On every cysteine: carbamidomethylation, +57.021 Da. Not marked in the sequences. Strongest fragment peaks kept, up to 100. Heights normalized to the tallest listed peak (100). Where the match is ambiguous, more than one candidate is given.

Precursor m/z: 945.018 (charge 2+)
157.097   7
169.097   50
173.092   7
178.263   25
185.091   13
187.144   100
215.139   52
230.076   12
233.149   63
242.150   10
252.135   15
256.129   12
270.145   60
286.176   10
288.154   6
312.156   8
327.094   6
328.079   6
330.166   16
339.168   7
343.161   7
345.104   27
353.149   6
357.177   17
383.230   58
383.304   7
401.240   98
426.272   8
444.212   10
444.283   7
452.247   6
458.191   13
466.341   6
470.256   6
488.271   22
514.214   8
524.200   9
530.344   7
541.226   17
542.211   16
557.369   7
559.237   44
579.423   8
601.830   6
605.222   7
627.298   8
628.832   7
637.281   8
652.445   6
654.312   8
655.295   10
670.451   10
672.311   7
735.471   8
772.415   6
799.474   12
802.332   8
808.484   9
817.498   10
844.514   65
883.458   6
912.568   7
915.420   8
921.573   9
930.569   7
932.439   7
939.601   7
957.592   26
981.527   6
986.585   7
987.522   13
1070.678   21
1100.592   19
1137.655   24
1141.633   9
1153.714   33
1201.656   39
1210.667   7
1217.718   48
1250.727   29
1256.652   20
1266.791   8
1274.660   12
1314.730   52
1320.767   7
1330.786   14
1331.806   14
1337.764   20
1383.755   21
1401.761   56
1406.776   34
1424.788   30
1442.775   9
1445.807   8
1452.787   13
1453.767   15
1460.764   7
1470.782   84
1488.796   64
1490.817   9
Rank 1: TLDNDIM(ox)LIKLSSPVTL, very strong
Chemical formula: C83H145N19O28S
Intensity explained: 37%
Cleavage: one end was not made by the enzyme
Order taken from the database: T1-L2, K10-S13, P14-V15, T16-L17
Marked peaks: a2 = 187.144, b2 = 215.139, y2 = 233.149, int. LSS-H2O = 270.145, int. LSS = 288.154, b3-H2O = 312.156, b3 = 330.166, int. LDN = 343.161, int. DND = 345.104, b4 = 444.212, int. LDND = 458.191, b5-H2O = 541.226, b5-NH3 = 542.211, b5 = 559.237, b6-H2O = 654.312, b6-NH3 = 655.295, b6 = 672.311, b7-NH3 = 802.332, y8 = 844.514, b8-NH3 = 915.420, b8 = 932.439, y9 = 957.592, b9-CH4SO = 981.527, y10 = 1070.678, y11-CH4SO = 1153.714, y11 = 1217.718, y12 = 1330.786, b13 = 1460.764

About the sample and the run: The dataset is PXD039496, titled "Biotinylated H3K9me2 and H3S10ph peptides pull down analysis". The biological material was derived from Mus musculus. The digesting enzyme was trypsin. Analysis was carried out on Orbitrap Fusion Lumos. Multiply charged fragments may be listed at their singly charged m/z, since the data were charge-deconvoluted.